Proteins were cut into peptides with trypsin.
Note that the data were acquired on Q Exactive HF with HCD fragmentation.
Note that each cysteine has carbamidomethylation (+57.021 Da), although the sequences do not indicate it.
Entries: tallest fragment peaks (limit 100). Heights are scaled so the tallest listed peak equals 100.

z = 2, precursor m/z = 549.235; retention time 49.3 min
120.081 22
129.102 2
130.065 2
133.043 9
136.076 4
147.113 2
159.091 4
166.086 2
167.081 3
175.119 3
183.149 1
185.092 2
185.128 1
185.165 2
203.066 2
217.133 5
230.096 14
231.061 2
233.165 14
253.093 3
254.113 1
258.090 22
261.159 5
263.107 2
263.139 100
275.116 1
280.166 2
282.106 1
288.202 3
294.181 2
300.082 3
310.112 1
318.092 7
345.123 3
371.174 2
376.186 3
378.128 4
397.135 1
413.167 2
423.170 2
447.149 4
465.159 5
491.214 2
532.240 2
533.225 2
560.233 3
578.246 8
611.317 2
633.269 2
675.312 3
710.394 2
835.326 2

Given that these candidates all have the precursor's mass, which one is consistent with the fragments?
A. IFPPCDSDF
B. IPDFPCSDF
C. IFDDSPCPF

C - IFDDSPCPF. Matching b and y ions: 2 for A, 1 for B and 8 for C.

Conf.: firm
Peak labels: 120.081 is immonium F | 133.043 is immonium C(cam) | 166.086 is y1 | 167.081 is int. SP-H2O | 185.092 is int. SP | 203.066 is int. DS | 230.096 is int. PC-CO | 231.061 is int. DD | 233.165 is a2 | 258.090 is int. PC | 261.159 is b2 | 263.139 is y2 | 300.082 is int. DDS-H2O | 318.092 is int. DDS | 345.123 is int. SPC | 376.186 is b3 | 378.128 is int. FDD | 423.170 is y3 | 465.159 is int. FDDS | 491.214 is b4 | 560.233 is b5-H2O | 578.246 is b5 | 835.326 is b7